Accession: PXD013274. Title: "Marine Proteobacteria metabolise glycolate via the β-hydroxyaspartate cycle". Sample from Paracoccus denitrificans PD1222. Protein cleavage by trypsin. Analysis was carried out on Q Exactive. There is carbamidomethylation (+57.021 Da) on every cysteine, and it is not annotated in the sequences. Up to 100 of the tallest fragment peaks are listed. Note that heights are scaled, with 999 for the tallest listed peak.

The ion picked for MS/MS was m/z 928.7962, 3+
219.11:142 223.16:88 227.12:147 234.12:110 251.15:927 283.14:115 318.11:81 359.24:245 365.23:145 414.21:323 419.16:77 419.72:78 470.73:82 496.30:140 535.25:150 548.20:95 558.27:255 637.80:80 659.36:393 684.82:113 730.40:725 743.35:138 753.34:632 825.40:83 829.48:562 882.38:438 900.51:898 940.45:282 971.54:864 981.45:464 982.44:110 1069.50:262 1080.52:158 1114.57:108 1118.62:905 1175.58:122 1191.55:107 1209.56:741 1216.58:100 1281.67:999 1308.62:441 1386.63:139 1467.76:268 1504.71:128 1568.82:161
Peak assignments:
mz,ion
359.24,y3
496.30,y4
659.36,y5
730.40,y6
829.48,y7
900.51,y8
971.54,y9
1118.62,y10
1281.67,y11
1467.76,y13
1568.82,y14
251.15,b2
414.21,b3
558.27,b5
940.45,b9
470.73,b9^2+
1069.50,b10
535.25,b10^2+
1216.58,b11
1386.63,b13-H2O
743.35,b14-H2O^2+
223.16,a2
219.11,internal-FA
Potential peptides:
* IHYGSPEGVEFTSVYFAAVAYHAIR [firm]
Mods: none
Elemental formula: C131H186N32O36
Error: -1.4 ppm
Cleavages seen: 16 of 24
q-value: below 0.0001
Source protein: Ribonucleoside-diphosphate reductase (Pden_4377, A1BA97)
Organism: Paracoccus denitrificans
Measured neutral mass: 2783.367 Da
Order taken from the database: I1-H2, G4-S5, P6-V9, S13-V14, A23-R25
Likely co-fragmented peptide: GMETEVEVVEGMQFDR, charge 2, m/z 928.41; its peaks: b3 318.11, b5 548.20, y6 753.34, y7 882.38, y8 981.45, y9 1080.52, y10 1209.56, y11 1308.62